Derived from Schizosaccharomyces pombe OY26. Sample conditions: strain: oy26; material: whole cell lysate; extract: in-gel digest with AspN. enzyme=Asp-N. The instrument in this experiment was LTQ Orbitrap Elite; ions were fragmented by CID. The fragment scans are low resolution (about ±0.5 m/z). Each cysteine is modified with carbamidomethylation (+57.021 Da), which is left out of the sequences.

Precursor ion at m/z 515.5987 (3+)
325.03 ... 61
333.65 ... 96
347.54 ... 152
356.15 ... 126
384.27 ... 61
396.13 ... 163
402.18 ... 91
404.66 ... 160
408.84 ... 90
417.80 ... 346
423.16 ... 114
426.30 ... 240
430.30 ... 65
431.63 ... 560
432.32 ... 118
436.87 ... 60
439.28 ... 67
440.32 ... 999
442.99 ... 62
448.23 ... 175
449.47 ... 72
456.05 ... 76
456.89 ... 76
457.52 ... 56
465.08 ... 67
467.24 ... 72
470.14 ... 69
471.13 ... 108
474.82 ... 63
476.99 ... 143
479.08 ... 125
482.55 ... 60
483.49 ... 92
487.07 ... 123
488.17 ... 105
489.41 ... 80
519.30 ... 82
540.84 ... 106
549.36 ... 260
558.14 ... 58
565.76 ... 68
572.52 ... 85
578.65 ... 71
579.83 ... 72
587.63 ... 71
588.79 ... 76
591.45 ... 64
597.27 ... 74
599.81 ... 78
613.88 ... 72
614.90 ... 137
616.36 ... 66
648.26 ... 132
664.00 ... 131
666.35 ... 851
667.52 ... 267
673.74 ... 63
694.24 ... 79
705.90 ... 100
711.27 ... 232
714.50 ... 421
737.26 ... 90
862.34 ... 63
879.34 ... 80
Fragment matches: 448.23 is y4; 519.30 is y5 +A; 666.35 is y6 +F; 333.65 is y6^2+; 737.26 is y7 +A; 417.80 is y8^2+ +P; 474.82 is y9^2+ +N; 597.27 is b5; 711.27 is b6 +N; 356.15 is b6^2+; 404.66 is b7^2+ +P; 879.34 is b8 +A; 440.32 is b8^2+; 549.36 is b10^2+ +FA; 599.81 is b11^2+ +T; 664.00 is b12^2+ +K; 714.50 is b13^2+ +T; 430.30 is y4-H2O; 648.26 is y6-H2O; 694.24 is b6-NH3; 431.63 is b8-H2O^2+ or b8-NH3^2+; 667.52 is y6 iso1
ID: DRNPNNPAFATKTV - 0.99
Chemical formula: C66H105N21O22 | Monoisotopic mass: 1543.7743 Da | Error: -0.0 ppm | Matched intensity: 59% | Protein: Probable clathrin heavy chain (chc1, Q10161) | Location: 233-246 | Neutral mass: 1543.774 Da